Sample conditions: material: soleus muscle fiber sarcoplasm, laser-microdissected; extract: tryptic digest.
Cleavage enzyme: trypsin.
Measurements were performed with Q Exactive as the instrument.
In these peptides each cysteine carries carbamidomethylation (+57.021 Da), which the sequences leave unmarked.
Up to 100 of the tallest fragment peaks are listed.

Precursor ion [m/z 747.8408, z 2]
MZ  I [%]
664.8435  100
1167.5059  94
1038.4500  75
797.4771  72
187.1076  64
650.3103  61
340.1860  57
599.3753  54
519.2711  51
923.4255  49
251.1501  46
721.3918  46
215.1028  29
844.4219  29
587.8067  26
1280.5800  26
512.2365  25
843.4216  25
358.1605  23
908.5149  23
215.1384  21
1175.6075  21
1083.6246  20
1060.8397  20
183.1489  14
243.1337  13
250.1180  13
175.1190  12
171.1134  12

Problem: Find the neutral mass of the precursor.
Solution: Multiplying (m/z − 1.00728) by 2 gives a neutral mass of 1493.667 Da.

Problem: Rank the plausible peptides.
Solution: DVIEDCLMALCR (99%)

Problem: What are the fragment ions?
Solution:
1167.51  y9
1038.45  y8
187.11  a2
650.31  y5
519.27  y4
923.43  y7
215.10  b2
1280.58  y10
358.16  int. IED
215.14  int. IE-CO
243.13  int. IE
175.12  y1

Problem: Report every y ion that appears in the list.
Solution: y1, y4, y5, y7, y8, y9 and y10.

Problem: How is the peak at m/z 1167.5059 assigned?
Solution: m/z 1167.5059 is due to y9, that is, the last 9 residues (EDCLMALCR), charge 1+.